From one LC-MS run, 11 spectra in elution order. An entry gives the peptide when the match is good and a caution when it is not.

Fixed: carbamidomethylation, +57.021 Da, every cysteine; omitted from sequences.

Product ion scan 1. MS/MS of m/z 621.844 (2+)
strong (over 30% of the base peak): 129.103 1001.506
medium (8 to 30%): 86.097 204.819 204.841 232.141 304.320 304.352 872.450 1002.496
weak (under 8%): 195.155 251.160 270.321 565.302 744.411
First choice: IKEQE[Methyl]QQIGR
Certainty: 80%
Competing matches: none of these (prob. 20%)
Measured neutral mass: 1241.673 Da
Fragment ions:
- immonium L/I, 86.097
- y(2), 232.141
- y(9)^2, 565.302
- y(6), 744.411
- y(7), 872.450
- y(8), 1001.506

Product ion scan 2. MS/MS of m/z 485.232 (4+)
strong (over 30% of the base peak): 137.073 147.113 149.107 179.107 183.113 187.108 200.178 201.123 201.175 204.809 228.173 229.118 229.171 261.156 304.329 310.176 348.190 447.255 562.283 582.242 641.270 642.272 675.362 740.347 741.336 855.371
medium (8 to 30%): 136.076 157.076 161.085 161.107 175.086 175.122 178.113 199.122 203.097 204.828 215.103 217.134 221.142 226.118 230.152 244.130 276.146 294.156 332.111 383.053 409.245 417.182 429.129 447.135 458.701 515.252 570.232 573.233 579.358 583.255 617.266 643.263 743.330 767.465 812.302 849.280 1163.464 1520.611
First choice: GVHGEHTDTGDGVLDVSNK picked at isotope +1
Certainty: 99%
Competing matches: none in contention
Molecular formula: C79H125N25O32
Backbone bonds with an ion: 9 of 18
Measured neutral mass: 1936.899 Da (M+1 peak)
Fragment ions:
- y(1), 147.113
- y(2)-NH3, 244.130
- y(2), 261.156
- b(3)-H2O, 276.146
- b(3), 294.156
- y(3), 348.190
- b(8)^2, 417.182
- y(4), 447.255
- b(9)-H2O^2, 458.701
- y(5), 562.283
- b(12)-H2O^2, 573.233
- b(12)^2, 582.242
- y(6), 675.362
- b(12), 1163.464

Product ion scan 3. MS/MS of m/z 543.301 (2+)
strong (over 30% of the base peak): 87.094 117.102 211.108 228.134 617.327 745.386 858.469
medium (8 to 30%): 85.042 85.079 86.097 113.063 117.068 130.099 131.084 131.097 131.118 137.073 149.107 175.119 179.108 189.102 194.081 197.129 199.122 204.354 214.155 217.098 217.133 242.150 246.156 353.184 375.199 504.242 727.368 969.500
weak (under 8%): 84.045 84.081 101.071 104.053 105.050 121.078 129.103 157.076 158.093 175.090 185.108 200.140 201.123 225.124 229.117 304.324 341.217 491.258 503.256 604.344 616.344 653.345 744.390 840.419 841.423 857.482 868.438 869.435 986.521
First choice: VQLQIEQ[Deamidated]AR
Certainty: 99%
Competing matches: none in contention
Molecular formula: C46H80N14O16
Backbone bonds with an ion: 8 of 8
Measured neutral mass: 1084.587 Da
Fragment ions:
- immonium E-H2O, 84.045
- immonium L/I, 86.097
- immonium Q, 101.071
- y(1)-NH3, 158.093
- y(1), 175.119
- a(2), 200.140
- b(2)-NH3, 211.108
- int QL-CO, 214.155
- b(2), 228.134
- int QL, 242.150
- y(2), 246.156
- b(3), 341.217
- y(3), 375.199
- y(4), 504.242
- y(5), 617.327
- y(6)-H2O, 727.368
- y(6), 745.386
- y(7), 858.469
- y(8)-NH3, 969.500
- y(8), 986.521

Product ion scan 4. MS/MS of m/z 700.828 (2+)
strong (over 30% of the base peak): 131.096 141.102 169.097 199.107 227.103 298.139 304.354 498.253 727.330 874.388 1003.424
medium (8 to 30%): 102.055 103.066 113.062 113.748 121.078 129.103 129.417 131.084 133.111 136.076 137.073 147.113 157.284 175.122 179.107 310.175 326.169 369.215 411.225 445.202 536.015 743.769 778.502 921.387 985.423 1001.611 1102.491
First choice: APEVEFGGDSTYK picked at isotope +1
Certainty: 99%
Competing matches: none in contention
Molecular formula: C62H90N14O23
Backbone bonds with an ion: 9 of 12
Measured neutral mass: 1399.641 Da (M+1 peak)
Fragment ions:
- immonium E, 102.055
- y(1)-H2O, 129.103
- immonium Y, 136.076
- a(2), 141.102
- y(1), 147.113
- b(2), 169.097
- int PE-CO, 199.107
- int PE, 227.103
- b(3), 298.139
- y(2), 310.175
- int PEV, 326.169
- y(3), 411.225
- y(4), 498.253
- y(7), 727.330
- y(8), 874.388
- y(9)-H2O, 985.423
- y(9), 1003.424
- y(10), 1102.491

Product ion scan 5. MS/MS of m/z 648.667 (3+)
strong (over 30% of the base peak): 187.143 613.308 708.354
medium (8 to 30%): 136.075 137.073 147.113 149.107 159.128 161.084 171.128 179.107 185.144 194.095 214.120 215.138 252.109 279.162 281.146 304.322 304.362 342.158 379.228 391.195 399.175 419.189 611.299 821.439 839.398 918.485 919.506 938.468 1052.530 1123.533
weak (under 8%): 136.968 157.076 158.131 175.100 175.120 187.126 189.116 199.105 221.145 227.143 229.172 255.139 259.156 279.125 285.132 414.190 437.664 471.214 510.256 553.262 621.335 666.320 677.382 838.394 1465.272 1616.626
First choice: TLFHNPEVNALPTGYE[Methyl]K
Certainty: 85%
Competing matches: none of these (prob. 15%)
Molecular formula: C89H134N22O27
Backbone bonds with an ion: 10 of 16
Measured neutral mass: 1942.979 Da
Fragment ions:
- immonium Y, 136.075
- y(1), 147.113
- a(2), 187.143
- b(2), 215.138
- int FHN, 399.175
- int PTGY, 419.189
- y(4), 510.256
- y(5), 611.299
- b(5), 613.308
- y(6), 708.354
- y(7), 821.439
- b(7), 839.398
- b(8), 938.468
- b(9), 1052.530
- b(10), 1123.533

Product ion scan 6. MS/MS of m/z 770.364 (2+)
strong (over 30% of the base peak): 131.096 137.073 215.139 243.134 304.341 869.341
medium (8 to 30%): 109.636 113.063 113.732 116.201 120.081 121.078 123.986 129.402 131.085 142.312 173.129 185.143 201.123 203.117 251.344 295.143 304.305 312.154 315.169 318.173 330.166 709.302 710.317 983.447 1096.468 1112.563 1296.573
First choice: IESINLCFDENGK picked at isotope +1
Certainty: 99%
Competing matches: none in contention
Molecular formula: C65H103N17O24S
Backbone bonds with an ion: 6 of 12
Measured neutral mass: 1538.713 Da (M+1 peak)
Fragment ions:
- immonium F, 120.081
- a(2), 215.139
- b(2), 243.134
- b(3)-H2O, 312.154
- y(3), 318.173
- b(3), 330.166
- y(6), 709.302
- y(7), 869.341
- y(9), 1096.468
- y(11), 1296.573

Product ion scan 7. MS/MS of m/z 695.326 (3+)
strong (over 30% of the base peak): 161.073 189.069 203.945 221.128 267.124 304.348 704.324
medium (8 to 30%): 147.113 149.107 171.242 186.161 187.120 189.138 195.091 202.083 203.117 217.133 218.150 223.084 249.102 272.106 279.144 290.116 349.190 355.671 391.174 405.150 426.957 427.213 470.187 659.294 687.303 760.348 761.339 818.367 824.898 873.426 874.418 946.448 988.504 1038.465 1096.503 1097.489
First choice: GMTFNSGGLCLKNPE[Methyl]DMAK
Certainty: 30%
Competing matches: GMTFNSGGLCLKNPED[Methyl]MAK (prob. 10%); none of these (prob. 60%)
The doubt is over which residue is modified.
Measured neutral mass: 2082.956 Da
Fragment ions (first sequence):
- y(1), 147.113
- a(2), 161.073
- b(2), 189.069
- int SGG, 202.083
- y(2), 218.150
- b(3)-H2O, 272.106
- b(3), 290.116
- y(3), 349.190
- int NPE[Methyl]D, 470.187
- y(6)-NH3, 687.303
- y(6), 704.324
- y(7), 818.367
- y(8), 946.448

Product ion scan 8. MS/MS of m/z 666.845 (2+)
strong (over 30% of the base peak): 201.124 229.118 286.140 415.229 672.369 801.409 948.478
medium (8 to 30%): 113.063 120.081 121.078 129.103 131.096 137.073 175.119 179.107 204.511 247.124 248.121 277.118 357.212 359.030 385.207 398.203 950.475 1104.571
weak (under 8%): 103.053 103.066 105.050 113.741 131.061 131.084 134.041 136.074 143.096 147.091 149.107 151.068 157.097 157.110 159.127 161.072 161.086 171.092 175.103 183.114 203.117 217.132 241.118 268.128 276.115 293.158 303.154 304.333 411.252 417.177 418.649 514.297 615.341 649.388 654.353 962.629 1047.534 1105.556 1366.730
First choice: DLGVFEGTVPE[Methyl]R
Certainty: 90%
Competing matches: none in contention
Molecular formula: C59H93N15O20
Backbone bonds with an ion: 9 of 11
Measured neutral mass: 1331.675 Da
Fragment ions:
- immonium F, 120.081
- int GV-CO, 129.103
- int GV, 157.097
- y(1)-H2O, 157.110
- y(1), 175.119
- a(2), 201.124
- b(2), 229.118
- int PE[Methyl], 241.118
- b(3)-H2O, 268.128
- int FE, 277.118
- b(3), 286.140
- a(4), 357.212
- b(4), 385.207
- y(3)-NH3, 398.203
- y(3), 415.229
- y(4), 514.297
- y(5), 615.341
- y(6)-H2O, 654.353
- y(6), 672.369
- y(7), 801.409
- y(8), 948.478
- y(10), 1104.571

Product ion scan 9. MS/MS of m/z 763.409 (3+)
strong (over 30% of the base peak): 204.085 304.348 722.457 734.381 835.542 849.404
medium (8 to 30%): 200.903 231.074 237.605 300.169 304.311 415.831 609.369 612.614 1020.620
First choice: E[Methyl]RPIVLIGQGNTFDSGGLCLK
Certainty: 20%
Competing matches: ER[Methyl]PIVLIGQGNTFDSGGLCLK (prob. 15%); none of these (prob. 65%)
The doubt is over which residue is modified.
Measured neutral mass: 2287.205 Da
Fragment ions (first sequence):
- b(2), 300.169
- b(5), 609.369
- b(6), 722.457
- y(7), 734.381
- b(7), 835.542
- y(8), 849.404
- b(9), 1020.620

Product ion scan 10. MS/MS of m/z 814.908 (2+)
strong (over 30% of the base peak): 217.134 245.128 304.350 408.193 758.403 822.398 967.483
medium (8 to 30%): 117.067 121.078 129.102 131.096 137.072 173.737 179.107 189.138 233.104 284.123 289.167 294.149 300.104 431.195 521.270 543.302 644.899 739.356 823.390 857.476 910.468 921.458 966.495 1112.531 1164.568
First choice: DAPFYLVGSAAEIM[Oxidation]K picked at isotope +1
Certainty: 80%
Competing matches: none of these (prob. 20%)
Measured neutral mass: 1627.801 Da (M+1 peak)
Fragment ions:
- y(1)-H2O, 129.102
- b(3), 284.123
- y(2), 294.149
- b(4), 431.195
- y(8)-CH4SO, 758.403
- y(8), 822.398
- y(9), 921.458

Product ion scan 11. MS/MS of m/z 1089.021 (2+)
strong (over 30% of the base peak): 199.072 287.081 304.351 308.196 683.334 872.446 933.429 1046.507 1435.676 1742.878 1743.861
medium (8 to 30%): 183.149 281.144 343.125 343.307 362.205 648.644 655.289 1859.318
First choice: GSCEPPIFLELSYYGTNTK picked at isotope +1
Certainty: 90%
Competing matches: none in contention
Molecular formula: C98H146N22O32S
Backbone bonds with an ion: 5 of 18
Measured neutral mass: 2176.027 Da (M+1 peak)
Fragment ions:
- b(3)-H2O, 287.081
- int PPI, 308.196
- y(3), 362.205
- y(6), 683.334
- y(8), 933.429
- y(9), 1046.507
- y(15), 1742.878

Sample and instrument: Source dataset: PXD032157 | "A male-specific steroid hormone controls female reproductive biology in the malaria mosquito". This one is from Anopheles gambiae str. PEST. The study asks which steroid hormones control female post-mating biology in Anopheles gambiae and identifies a male-specific ecdysteroid (3D20E) and its activating phosphatase. For proteomics, 15N-labelled virgin females were mated to unlabelled males, and female atria were collected at 3, 12 and 24 hours post-mating, alongside virgin atria and virgin male accessory glands, to identify male ejaculate proteins. Soluble (supernatant) and insoluble (pellet) fractions were analysed separately. The peptides result from digestion with trypsin. MS2 spectra: HCD, acquired on Q Exactive HF.